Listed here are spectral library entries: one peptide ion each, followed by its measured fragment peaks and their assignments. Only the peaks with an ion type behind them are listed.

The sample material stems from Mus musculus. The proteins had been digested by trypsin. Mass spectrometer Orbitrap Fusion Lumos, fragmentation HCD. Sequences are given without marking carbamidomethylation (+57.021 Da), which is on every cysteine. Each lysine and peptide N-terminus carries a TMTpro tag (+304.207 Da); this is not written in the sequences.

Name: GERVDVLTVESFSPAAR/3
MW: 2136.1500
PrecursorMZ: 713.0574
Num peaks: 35
120.08 185 Imm-F
158.09 71 y1-NH3
169.10 70 internal PA
175.12 516 y1
246.16 80 y2
305.21 83 intact tag
324.19 94 b3++
397.22 227 y4-NH3
414.25 160 y4
431.24 999 b5++
480.78 102 b6++
501.28 141 y5
537.32 110 b7++
578.84 69 b8-H2O++
579.34 73 b8-H2O++ isotope
587.84 139 b8++
630.35 94 b3-NH3
637.38 96 b9++
648.35 118 y6
701.90 252 b10++
735.38 403 y7
745.41 202 b11++
809.95 72 b12-H2O++
823.95 68 y15++
824.45 102 y15++ isotope
844.45 256 b5-NH3
853.46 71 b13-H2O++
853.96 110 b13-H2O++ isotope
862.46 140 b13++
864.42 328 y8
943.52 104 b6-NH3
963.49 232 y9
1064.54 265 y10
1177.62 160 y11
1276.69 364 y12
Probability correct: 99%

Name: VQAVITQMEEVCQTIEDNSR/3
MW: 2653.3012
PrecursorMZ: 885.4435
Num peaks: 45
101.07 32 Imm-Q
104.05 30 Imm-M
175.12 94 y1
197.13 71 internal IT-H2O
215.14 77 internal IT
230.11 180 internal TQ
232.11 33 internal QM-CO
241.08 47 internal EE-H2O
259.09 89 internal EE
260.11 39 internal QM
261.09 103 internal ME
262.15 51 y2
289.10 60 internal CQ
343.20 45 internal ITQ
359.17 47 y3-NH3
376.19 315 y3
376.29 54 a1
390.14 82 internal MEE
404.28 211 b1
490.20 53 internal TQME
491.22 170 y4
518.19 30 internal QMEE
532.34 201 b2
603.38 756 b3
620.26 275 y5
674.45 68 a4
702.45 999 b4
733.35 184 y6
815.53 567 b5
834.40 248 y7
898.57 79 b6-H2O
916.58 142 b6
945.43 68 y8-NH3
962.45 152 y8
1026.63 53 b7-H2O
1044.64 91 b7
1104.48 31 y9-H2O
1105.46 84 y9-NH3
1122.48 381 y9
1175.68 39 b8
1221.55 181 y10
1350.60 94 y11
1461.62 28 y12-H2O
1479.64 35 y12
1480.64 51 y12 isotope
Probability correct: 99%

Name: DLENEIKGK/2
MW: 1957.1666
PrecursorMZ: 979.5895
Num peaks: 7
305.21 637 intact tag
420.24 999 b1
508.34 606 y2
776.41 324 b4
905.45 475 b5
940.64 530 y3
1018.53 583 b6
Probability correct: 99%

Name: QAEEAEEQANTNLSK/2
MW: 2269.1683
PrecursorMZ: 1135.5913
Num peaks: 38
201.09 53 internal AE
305.21 285 intact tag
330.13 59 internal AEE
405.28 233 a1
433.27 813 b1
451.32 689 y1
476.32 120 a2
504.31 434 b2
538.35 999 y2
605.36 89 a3
633.35 495 b3
651.44 391 y3
734.40 152 a4
762.40 591 b4
765.48 379 y4
805.43 84 a5
833.43 463 b5
866.53 253 y5
934.48 100 a6
962.47 575 b6
980.57 311 y6
1051.61 339 y7
1063.52 56 a7
1091.51 420 b7
1126.59 57 p-H2O++
1127.08 150 p-NH3++
1179.66 107 y8
1191.57 115 a8
1201.58 50 b8-H2O
1219.58 473 b8
1290.61 273 b9
1308.71 130 y9
1404.66 145 b10
1508.79 89 y11
1602.72 110 b12-NH3
1619.74 63 b12
1732.82 108 b13
1837.90 70 y14
Probability correct: 99%

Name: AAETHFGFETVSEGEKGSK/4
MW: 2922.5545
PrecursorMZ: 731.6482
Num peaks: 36
110.07 843 Imm-H
120.08 133 Imm-F
239.11 76 internal TH
305.21 102 intact tag
376.25 98 b1
398.72 208 b5-H2O++
407.72 848 b5++
447.29 116 b2
451.32 160 y1
481.26 247 b6++
509.77 457 b7++
514.34 93 y4++
538.35 79 y2
576.33 552 b3
583.30 132 b8++
595.37 211 y3
607.37 243 y6++
647.82 317 b9++
649.38 65 a4
659.37 191 b4-H2O
671.90 124 y7++
677.38 999 b4
689.34 349 b10-H2O++
698.35 126 b10++
715.41 466 y8++
747.88 57 b11++
764.95 171 y9++
782.39 68 b12-H2O++
786.45 76 a5
814.44 190 b5
815.47 282 y10++
879.99 217 y11++
953.52 88 y12++
982.04 429 y13++
1055.57 193 y14++
1429.81 57 y8
Probability correct: 99%